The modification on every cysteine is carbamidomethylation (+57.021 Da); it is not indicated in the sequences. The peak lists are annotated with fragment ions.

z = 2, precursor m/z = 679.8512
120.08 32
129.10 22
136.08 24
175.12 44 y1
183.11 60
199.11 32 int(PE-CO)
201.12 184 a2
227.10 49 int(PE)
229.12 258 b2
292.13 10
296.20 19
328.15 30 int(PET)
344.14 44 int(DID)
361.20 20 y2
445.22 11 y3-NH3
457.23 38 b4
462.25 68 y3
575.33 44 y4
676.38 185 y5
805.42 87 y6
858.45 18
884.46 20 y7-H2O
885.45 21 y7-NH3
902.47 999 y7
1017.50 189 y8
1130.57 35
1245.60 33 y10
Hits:
1. LDIDPETITWR, firm, 99%
PTMs: none; Calculated mass: 1357.6878 Da; Mass error: +0.0 ppm; Cleavages seen: 10 of 10

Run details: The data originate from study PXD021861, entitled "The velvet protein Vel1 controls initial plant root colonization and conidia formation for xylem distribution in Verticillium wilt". Biological source: Verticillium dahliae JR2. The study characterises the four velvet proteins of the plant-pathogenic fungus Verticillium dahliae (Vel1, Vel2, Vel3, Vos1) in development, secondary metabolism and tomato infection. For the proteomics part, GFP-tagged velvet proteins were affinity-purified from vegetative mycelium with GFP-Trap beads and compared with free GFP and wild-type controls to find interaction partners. Recorded for this sample: strain: JR2; material: mycelium; medium: potato dextrose medium; time: 72 h growth; extract: GFP-Trap affinity pull-down. The sample was digested using trypsin. The instrument used was Q Exactive HF. Note that fragments of known charge are reported as if singly charged.